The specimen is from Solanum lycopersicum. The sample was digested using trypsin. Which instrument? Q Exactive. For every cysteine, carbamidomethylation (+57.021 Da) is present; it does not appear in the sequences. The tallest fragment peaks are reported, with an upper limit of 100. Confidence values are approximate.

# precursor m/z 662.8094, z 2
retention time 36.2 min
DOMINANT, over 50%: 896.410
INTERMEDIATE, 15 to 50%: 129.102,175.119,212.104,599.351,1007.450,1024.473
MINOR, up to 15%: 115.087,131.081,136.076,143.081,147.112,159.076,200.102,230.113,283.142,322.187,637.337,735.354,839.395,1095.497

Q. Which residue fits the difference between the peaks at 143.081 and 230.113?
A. The residue mass of serine (S) is 87.032, which matches the gap of 87.032.

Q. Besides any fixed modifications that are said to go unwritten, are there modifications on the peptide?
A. No reportable modification.

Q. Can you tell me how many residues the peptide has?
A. Residues: 13.

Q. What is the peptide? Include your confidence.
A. AASAQGSDSVEFR (0.99)

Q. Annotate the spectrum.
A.
896.41  y8
1024.47  y9
1007.45  y9-NH3
212.10  b3-H2O
175.12  y1
637.34  y5
143.08  b2
230.11  b3
131.08  int(AS-CO)
839.40  y7
1095.50  y10
322.19  y2
283.14  b4-H2O
159.08  int(AS)
115.09  a2
200.10  int(AQ)

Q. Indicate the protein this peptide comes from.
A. Beta-galactosidase (A0A3Q7EW07), residues 1120 to 1132.